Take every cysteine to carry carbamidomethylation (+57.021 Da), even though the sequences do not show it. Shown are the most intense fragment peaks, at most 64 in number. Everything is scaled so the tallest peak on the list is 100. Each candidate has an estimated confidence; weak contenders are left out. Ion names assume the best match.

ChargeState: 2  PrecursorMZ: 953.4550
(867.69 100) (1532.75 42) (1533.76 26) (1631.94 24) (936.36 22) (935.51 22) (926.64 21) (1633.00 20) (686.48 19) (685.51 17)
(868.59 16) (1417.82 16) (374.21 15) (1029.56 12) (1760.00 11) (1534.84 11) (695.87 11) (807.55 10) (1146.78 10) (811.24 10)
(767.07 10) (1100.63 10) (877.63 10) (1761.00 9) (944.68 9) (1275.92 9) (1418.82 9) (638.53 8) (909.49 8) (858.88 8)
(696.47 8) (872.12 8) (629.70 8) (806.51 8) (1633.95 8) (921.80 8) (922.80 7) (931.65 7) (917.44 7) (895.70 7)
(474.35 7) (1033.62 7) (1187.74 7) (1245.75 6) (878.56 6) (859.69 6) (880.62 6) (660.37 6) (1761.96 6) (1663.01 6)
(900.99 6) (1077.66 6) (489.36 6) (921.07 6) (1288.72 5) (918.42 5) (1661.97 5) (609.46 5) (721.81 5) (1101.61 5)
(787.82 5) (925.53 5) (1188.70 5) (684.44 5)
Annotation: y(3) +VQK at 374.21, y(4) +D at 489.36, y(7) +STE at 806.51, y(8) +A at 877.63, y(9) +R at 1033.62, y(10) +L at 1146.78, y(11) +E at 1275.92, y(11) 2+ at 638.53, y(12) 2+ +D at 695.87, y(14) 2+ +TE at 811.24, y(15) 2+ +I at 867.69, b(9) at 1029.56, b(10) +A at 1100.63, b(11) +S at 1187.74, b(12) +T at 1288.72, b(13) +E at 1417.82, b(14) +D at 1532.75, b(14) 2+ at 767.07, b(15) +V at 1631.94, b(16) +Q at 1760.00, b(16) 2+ at 880.62, parent-H2O 2+ at 944.68, y(8) iso1 at 878.56, b(10) iso1 at 1101.61, b(11) iso1 at 1188.70, b(13) iso1 at 1418.82, b(14) iso1 at 1533.76, b(15) iso1 at 1633.00, b(16) iso1 at 1761.00
Plausible peptides:
1) GDITEDELRASTEDVQK 99%
Calculated mass: 1904.8963 Da; Error: -0.5 ppm; Backbone bonds with an ion: 14 of 16; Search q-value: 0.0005; Source protein: Ribosome-recycling factor (frr, P81101); Cleavage: one end was not made by the enzyme; Residues whose order the peaks leave open: G1-D2, T4-E5

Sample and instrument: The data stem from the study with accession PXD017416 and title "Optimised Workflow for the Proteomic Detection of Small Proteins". Organism of origin: Bacillus subtilis subsp. subtilis str. 168. Conditions of this sample: strain: 168 trp+; material: cells (intracellular proteins); extract: Lys-C digest; method: LTQ Orbitrap Elite, CID. Precursors were fragmented using CID. MS2 resolution: low (0.5 m/z tolerance).